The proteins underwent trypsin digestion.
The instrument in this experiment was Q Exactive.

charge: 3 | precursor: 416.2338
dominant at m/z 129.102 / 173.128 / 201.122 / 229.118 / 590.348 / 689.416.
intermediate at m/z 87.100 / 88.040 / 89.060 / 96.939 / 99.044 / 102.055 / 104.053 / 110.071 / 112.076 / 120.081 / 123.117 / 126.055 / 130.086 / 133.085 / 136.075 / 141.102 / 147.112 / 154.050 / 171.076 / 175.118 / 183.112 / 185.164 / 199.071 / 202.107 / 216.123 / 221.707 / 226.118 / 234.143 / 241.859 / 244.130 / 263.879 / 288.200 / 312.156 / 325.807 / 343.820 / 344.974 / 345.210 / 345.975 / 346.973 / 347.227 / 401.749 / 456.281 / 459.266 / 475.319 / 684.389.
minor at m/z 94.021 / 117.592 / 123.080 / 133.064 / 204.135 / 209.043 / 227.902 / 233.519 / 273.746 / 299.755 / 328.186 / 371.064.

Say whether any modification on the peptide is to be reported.
No, nothing to report.

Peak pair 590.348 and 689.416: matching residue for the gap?
Measured gap 99.068 versus residue mass 99.068: a match to valine (V).

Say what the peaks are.
147.112 is y1 | 234.143 is y2 | 347.227 is y3 | 475.319 is y4 | 590.348 is y5 | 689.416 is y6 | 345.210 is y6++ | 401.749 is y7++ | 459.266 is y8++ | 129.102 is y1-H2O | 130.086 is y1-NH3 | 199.071 is b2-H2O | 312.156 is b3-H2O | 102.055 is a1 | 328.186 is internal DLV | 456.281 is internal LVDK | 88.040 is D immonium

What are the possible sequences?
- ESLDLVDKLSK 99%